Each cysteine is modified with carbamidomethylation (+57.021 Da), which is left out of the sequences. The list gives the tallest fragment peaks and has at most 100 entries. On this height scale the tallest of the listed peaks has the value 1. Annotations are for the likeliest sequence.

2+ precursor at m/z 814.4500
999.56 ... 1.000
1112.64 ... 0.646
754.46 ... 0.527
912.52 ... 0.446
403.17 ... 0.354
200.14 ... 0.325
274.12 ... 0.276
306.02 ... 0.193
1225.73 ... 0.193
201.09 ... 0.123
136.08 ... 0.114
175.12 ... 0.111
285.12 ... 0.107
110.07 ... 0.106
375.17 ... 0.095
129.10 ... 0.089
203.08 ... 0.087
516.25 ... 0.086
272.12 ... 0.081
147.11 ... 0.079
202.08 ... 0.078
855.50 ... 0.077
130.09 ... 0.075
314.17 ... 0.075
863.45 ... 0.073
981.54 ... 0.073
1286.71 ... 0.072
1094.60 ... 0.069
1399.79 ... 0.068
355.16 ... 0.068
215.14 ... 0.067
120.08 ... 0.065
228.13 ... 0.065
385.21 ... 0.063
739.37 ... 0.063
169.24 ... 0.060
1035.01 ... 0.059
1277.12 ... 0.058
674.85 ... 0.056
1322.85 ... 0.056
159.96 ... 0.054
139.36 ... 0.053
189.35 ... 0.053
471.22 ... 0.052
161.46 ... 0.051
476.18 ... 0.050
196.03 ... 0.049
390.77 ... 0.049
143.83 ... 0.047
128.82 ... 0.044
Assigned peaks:
175.12  y1+
754.46  y7+
855.50  y8+
912.52  y9+
999.56  y10+
1112.64  y11+
1225.73  y12+
203.08  b2+
274.12  b3+
403.17  b4+
516.25  b5+
981.54  y10-H2O+
375.17  a4+
200.14  int. VQ-CO
201.09  int. AE
228.13  int. VQ
272.12  int. AAE
314.17  int. AEI
385.21  int. AAEI
Call: MAAEILSGTPAAVQLR
Probability: 0.99
Other candidates: none close
Modifications: none
Elemental formula: C70H122N20O22S
Monoisotopic mass: 1626.8763 Da
Share of listed intensity explained: 68%
Species: Homo sapiens
Order not fixed by the main ion series: M1-A2, P10-L15

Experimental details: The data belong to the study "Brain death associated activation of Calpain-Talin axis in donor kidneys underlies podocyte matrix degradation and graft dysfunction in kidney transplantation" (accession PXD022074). organism=Homo sapiens. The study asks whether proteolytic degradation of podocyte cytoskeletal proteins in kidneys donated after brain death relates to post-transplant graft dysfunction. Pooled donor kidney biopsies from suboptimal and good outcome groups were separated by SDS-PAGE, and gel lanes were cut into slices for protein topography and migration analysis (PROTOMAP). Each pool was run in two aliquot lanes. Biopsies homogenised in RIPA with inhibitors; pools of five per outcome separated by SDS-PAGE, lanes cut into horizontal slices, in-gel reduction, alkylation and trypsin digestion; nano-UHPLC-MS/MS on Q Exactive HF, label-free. The sample: run type: fraction series; material: kidney cortex biopsy, pooled; fraction: gel slice 15. Enzyme used for proteolysis: trypsin. The experiment used Q Exactive HF as its mass spectrometer.